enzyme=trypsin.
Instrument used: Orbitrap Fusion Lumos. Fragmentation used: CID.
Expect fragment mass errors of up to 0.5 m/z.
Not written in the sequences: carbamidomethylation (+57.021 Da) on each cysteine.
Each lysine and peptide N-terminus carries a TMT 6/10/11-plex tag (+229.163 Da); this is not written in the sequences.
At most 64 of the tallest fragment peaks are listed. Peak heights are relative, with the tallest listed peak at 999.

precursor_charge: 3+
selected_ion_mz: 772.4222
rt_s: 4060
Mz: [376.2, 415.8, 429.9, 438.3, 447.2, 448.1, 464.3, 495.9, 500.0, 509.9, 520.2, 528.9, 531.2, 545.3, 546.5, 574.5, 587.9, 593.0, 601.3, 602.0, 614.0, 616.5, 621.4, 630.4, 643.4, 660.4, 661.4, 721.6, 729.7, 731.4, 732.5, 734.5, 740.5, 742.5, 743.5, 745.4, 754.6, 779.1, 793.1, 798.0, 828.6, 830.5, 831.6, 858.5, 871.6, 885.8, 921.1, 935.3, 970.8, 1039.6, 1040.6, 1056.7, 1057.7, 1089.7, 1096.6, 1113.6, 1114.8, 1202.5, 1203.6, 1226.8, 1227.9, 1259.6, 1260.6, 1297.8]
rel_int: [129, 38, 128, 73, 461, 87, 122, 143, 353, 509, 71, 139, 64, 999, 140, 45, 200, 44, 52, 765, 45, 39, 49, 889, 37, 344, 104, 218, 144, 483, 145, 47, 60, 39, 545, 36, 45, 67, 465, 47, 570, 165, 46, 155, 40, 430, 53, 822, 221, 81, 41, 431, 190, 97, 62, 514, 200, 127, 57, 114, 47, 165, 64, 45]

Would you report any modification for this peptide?
No.

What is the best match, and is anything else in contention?
GSVTFHCALGPEVANVAK
Assignment confidence: 0.99

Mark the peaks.
y1 (376.2), y2 (447.2), y4 (660.4), y5 (731.4), y6 (830.5), y6(2+) (415.8), y8 (1056.7), y8(2+) (528.9), y9 (1113.6), y10 (1226.8), y10(2+) (614.0), y11 (1297.8), y12(2+) (729.7), y13(2+) (798.0), y14(2+) (871.6), b4 (574.5), b6 (858.5), b6(2+) (429.9), b7(2+) (509.9), b8(2+) (545.3), b9 (1202.5), b9(2+) (602.0), b10 (1259.6), b10(2+) (630.4), b12(2+) (743.5), b13(2+) (793.1), b14(2+) (828.6), b15(2+) (885.8), b16(2+) (935.3), b17(2+) (970.8), y4-NH3 (643.4), y8-NH3 (1039.6), y9-NH3 (1096.6), b9-H2O(2+) (593.0), b10-H2O(2+) (621.4), b12-H2O(2+) (734.5), y2 isotope (448.1), y4 isotope (661.4), y5 isotope (732.5), y6 isotope (831.6), y8-NH3 isotope (1040.6), y8 isotope (1057.7), y9 isotope (1114.8), b9 isotope (1203.6), y10 isotope (1227.9), b10 isotope (1260.6)

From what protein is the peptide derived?
Polymeric immunoglobulin receptor (PIGR, P01833), residues 251 to 268.

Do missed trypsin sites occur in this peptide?
Zero.